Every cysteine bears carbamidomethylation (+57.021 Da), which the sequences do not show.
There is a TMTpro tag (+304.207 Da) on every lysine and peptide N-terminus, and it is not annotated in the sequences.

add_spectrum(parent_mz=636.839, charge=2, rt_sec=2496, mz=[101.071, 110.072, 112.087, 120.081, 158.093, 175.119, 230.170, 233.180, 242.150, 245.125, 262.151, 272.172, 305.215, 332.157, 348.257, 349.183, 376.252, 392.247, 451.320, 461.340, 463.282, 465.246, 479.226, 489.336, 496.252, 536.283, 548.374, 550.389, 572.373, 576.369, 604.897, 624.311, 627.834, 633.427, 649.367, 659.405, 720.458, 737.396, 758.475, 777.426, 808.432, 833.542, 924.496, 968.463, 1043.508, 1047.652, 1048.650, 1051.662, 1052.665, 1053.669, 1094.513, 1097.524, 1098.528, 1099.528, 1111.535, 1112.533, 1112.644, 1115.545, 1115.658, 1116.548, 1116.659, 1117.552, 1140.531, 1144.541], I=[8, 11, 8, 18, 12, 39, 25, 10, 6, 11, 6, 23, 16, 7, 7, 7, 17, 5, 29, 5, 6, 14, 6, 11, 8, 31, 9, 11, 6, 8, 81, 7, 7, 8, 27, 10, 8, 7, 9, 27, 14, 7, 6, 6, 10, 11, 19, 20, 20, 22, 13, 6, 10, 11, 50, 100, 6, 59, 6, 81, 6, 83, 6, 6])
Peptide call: CALQFSSR
Confidence in the match: 99%
Monoisotopic mass: 1271.6617 Da
Cleavages seen: 7 of 7
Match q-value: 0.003
Protein's organism: Homo sapiens
Measured neutral mass: 1271.663 Da
Termini: one end was not made by the enzyme
Interpreted peaks:
175.12	y(1)
262.15	y(2)
349.18	y(3)
496.25	y(4)
624.31	y(5)
737.40	y(6)
808.43	y(7)
465.25	b(1)
536.28	b(2)
649.37	b(3)
777.43	b(4)
924.50	b(5)
158.09	y(1)-NH3
245.13	y(2)-NH3
332.16	y(3)-NH3
479.23	y(4)-NH3
627.83	prec-H2O²⁺
101.07	immonium Q
112.09	immonium R-NH3
120.08	immonium F
305.22	whole tag

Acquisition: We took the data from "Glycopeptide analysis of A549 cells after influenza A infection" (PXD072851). Recorded for this sample: organism: Homo sapiens; influenza A virus; strain: A549; material: cells; fraction: F14. The protein sample was treated with trypsin for digestion. MS2 fragmentation method: HCD.